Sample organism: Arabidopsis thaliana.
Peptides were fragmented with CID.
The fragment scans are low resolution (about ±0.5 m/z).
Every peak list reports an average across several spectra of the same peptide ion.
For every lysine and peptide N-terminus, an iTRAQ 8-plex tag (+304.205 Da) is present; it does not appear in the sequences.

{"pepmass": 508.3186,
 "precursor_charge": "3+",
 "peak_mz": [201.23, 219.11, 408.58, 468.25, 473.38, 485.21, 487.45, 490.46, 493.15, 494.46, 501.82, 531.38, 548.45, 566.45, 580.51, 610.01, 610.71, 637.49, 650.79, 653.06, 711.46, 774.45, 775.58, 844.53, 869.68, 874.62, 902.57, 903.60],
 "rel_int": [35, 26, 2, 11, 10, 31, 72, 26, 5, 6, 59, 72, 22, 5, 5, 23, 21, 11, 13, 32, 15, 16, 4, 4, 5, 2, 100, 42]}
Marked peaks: 490.46 y2-18, 531.38 b2, 774.45 b4, 775.58 b4 isotope, 902.57 b5, 903.60 b5 isotope
Possible identities:
1) IINEQLGK: 85%
Matched intensity: 39%
Protein: Methylenetetrahydrofolate reductase (NADH) 1 (MTHFR1, Q9SE60)
Location: 423-430
Residues the ladder does not order: I1-I2, N3-E4, L6-K8